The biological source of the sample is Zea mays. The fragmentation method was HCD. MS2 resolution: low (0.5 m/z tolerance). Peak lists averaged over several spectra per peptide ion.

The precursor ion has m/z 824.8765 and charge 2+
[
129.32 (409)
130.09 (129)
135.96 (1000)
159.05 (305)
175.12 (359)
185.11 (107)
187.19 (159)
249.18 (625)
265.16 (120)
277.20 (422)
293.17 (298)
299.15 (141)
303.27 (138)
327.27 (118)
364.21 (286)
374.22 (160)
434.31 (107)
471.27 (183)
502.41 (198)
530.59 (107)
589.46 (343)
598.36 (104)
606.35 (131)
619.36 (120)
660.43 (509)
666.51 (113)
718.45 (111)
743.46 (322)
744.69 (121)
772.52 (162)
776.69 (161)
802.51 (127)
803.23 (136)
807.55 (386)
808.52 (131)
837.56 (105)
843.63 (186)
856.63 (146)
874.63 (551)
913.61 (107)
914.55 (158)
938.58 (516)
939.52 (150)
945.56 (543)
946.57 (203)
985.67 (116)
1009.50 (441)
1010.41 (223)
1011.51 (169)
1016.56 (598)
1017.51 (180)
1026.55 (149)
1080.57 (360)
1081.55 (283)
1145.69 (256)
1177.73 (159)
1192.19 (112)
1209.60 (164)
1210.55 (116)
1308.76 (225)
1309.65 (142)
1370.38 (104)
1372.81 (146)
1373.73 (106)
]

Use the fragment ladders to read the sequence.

The neutral mass calculated from the precursor m/z 824.8765 and charge 2+ is 1647.738 Da.

y series, reading in from the C-terminus, initial value water plus a proton (19.018):
y1 175.12: +156.10 = R
y2 303.27: +128.15 = K/Q
y3 374.22: +70.95 = A
y4 502.41: +128.19 = K/Q
y5 589.46: +87.05 = S
y6 660.43: +70.97 = A
y7 807.55: +147.12 = maybe F, or M(+15.99)
y8 938.58: +131.03 = M
y9 1009.50: +70.92 = A
y10 1080.57: +71.07 = A
y11 1209.60: +129.03 = E
y12 1372.81: +163.21 = Y
From the last y ion up to MH+: 275.94 = possibly E + F, or E + M(+15.99), or L/I + Y

Combined: <275.94>YEAAM<147.12>AS(K/Q)A(K/Q)R. These steps give only the mass of each gap.

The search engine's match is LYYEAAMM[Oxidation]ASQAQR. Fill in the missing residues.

275.94: LY, 276.147 by calculation
147.12: M[Oxidation], 147.035 by calculation
Whole peptide: calculated 1647.739 Da, measured 1647.738.

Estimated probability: 95%
Matched peaks: 175.12 = y1, 303.27 = y2, 374.22 = y3, 502.41 = y4, 589.46 = y5, 660.43 = y6, 807.55 = y7, 938.58 = y8, 1009.50 = y9, 1080.57 = y10, 1209.60 = y11, 1372.81 = y12, 277.20 = b2, 249.18 = a2, 135.96 = immonium Y, 808.52 = y7 isotope, 939.52 = y8 isotope, 1010.41 = y9 isotope, 1081.55 = y10 isotope, 1210.55 = y11 isotope, 1373.73 = y12 isotope